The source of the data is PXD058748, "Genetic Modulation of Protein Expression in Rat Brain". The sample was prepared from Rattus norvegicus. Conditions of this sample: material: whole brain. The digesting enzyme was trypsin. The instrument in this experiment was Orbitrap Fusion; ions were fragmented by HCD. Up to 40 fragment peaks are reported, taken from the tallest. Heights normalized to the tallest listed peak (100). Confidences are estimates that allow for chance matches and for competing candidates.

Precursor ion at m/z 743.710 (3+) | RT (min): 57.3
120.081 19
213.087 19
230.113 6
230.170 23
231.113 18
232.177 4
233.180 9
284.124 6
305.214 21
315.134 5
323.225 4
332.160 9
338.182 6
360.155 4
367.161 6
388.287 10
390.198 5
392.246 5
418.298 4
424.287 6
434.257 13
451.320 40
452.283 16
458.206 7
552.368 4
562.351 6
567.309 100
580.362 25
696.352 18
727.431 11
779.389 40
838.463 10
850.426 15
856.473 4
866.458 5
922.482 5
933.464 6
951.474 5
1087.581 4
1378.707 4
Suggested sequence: [TMTpro]-FDPDATQFM[Oxidation]EFEK[TMTpro] (prob. 0.90)
Backbone bonds with an ion: 9 of 12
Observed mass: 2228.108 Da
Residues whose order the peaks leave open: P3-D4, Q7-M9
Fragment annotation: 451.320 [y1], 580.362 [y2], 727.431 [y3], 856.473 [y4], 452.283 [b1], 567.309 [b2], 779.389 [b4], 850.426 [b5], 951.474 [b6], 562.351 [y2-H2O], 838.463 [y4-H2O], 933.464 [b6-H2O], 424.287 [a1], 213.087 [int(DP)], 230.113 [int(TQ)], 284.124 [int(PDA)], 120.081 [F immonium], 305.214 [intact tag]